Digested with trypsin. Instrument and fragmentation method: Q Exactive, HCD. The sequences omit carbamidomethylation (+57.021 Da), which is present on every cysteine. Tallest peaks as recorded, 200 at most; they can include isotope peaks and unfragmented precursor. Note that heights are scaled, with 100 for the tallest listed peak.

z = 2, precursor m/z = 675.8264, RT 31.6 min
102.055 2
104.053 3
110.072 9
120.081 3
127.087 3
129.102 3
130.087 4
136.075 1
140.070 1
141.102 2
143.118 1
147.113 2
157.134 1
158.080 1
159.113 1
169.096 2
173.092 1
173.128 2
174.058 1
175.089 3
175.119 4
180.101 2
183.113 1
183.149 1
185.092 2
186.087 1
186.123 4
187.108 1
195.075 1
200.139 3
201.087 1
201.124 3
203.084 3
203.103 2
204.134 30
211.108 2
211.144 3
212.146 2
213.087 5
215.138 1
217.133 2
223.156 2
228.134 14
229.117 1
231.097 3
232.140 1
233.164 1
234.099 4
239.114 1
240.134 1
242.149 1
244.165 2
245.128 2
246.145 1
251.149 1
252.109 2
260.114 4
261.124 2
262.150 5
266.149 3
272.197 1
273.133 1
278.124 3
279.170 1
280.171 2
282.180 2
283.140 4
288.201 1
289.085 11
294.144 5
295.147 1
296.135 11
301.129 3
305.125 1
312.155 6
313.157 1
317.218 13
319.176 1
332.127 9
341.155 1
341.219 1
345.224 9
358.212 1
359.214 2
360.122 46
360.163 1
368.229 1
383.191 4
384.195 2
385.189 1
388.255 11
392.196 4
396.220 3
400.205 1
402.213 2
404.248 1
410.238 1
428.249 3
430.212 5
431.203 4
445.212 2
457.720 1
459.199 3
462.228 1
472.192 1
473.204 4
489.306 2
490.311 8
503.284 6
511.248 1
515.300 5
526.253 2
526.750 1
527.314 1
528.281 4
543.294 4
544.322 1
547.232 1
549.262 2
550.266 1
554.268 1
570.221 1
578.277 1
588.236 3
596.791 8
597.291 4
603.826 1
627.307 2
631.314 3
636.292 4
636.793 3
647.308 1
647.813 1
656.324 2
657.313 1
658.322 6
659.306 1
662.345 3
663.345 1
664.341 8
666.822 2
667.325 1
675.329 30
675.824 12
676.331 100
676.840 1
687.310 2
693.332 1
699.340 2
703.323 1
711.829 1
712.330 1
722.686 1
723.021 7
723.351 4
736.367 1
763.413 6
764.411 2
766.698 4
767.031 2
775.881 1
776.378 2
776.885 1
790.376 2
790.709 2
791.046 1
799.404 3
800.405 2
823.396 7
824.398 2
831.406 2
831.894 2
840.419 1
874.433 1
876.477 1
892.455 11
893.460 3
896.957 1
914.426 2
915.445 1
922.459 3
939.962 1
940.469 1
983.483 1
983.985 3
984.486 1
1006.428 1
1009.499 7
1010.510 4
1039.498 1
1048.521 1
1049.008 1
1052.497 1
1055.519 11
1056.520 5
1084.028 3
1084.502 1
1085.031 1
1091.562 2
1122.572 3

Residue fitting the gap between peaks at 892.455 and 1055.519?
Gap: 163.064 | Match: tyrosine (Y) | Residue mass: 163.063

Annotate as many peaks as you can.
mz,ion
175.12,y1 +R
232.14,y2 +G
345.22,y3 +I
664.34,y6 +GFD
763.41,y7 +V
892.46,y8 +E
1055.52,y9 +Y
596.79,y10++ +H
296.14,b3 +GTH
459.20,b4 +Y
588.24,b5 +E
687.31,b6 +V
1006.43,b9 +GFD
278.12,b3-H2O
431.20,a4
666.82,p-H2O++
675.82,p++
102.06,immonium E
110.07,immonium H
120.08,immonium F
136.08,immonium Y
597.29,y10++ isotope
667.33,p-H2O++ isotope
764.41,y7 isotope
893.46,y8 isotope
1056.52,y9 isotope

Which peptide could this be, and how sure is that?
GTHYEVGFDIGR
P(correct): 99%

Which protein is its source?
Peptidase C45 hydrolase domain-containing protein (PSYICH_LOCUS11954, A0A9P0DAF0), residues 25 to 36.

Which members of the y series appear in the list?
y1, y2, y3, y6, y7, y8, y9 and y10.

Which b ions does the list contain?
b3, b4, b5, b6 and b9.

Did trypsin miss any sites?
No missed sites.